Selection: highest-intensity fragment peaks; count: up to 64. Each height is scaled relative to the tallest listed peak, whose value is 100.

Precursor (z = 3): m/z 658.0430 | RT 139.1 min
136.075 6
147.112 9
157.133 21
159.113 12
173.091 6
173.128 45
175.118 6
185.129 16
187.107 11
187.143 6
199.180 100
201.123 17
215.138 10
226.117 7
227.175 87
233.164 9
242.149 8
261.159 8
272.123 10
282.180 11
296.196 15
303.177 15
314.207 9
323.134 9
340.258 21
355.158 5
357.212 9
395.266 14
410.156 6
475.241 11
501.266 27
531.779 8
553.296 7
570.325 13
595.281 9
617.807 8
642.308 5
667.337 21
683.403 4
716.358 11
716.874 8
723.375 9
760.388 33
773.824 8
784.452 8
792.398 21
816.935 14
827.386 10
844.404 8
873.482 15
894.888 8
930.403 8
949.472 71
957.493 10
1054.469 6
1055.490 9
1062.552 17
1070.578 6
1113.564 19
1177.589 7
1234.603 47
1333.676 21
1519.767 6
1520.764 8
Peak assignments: 175.118 (y1 +R), 303.177 (y2 +Q), 595.281 (y4 +YE), 723.375 (y5 +K), 949.472 (y7 +PE), 475.241 (y7^2), 1062.552 (y8 +L), 531.779 (y8^2), 1177.589 (y9 +D), 1234.603 (y10 +G), 617.807 (y10^2), 1333.676 (y11 +V), 667.337 (y11^2), 716.874 (y12^2 +V), 1519.767 (y13 +S), 760.388 (y13^2), 816.935 (y14^2 +I), 873.482 (y15^2 +I), 227.175 (b2 +II), 340.258 (b3 +I), 199.180 (a2), 159.113 (internal SV-CO), 173.128 (internal IS-CO), 187.107 (internal SV), 201.123 (internal IS), 272.123 (internal VGD), 296.196 (internal IIS-H2O), 314.207 (internal IIS), 136.075 (imm. Y), 1520.764 (y13 iso1)
Putative peptide: IIIISVVGDLPEKYEQR
Confidence: 99%
Formula: C90H150N22O27
Calculated mass: 1971.1041 Da
Matched intensity: 66%
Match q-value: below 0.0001
From protein: Uncharacterized protein YMR160W (YMR160W, Q03823)

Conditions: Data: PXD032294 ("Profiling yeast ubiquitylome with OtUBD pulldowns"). The specimen is from Saccharomyces cerevisiae. The sample: material: whole cell lysate, affinity pulldown eluate; medium: YPD; time: mid-exponential phase. Enzymatic digestion was performed using trypsin. The peptides were measured on Q Exactive.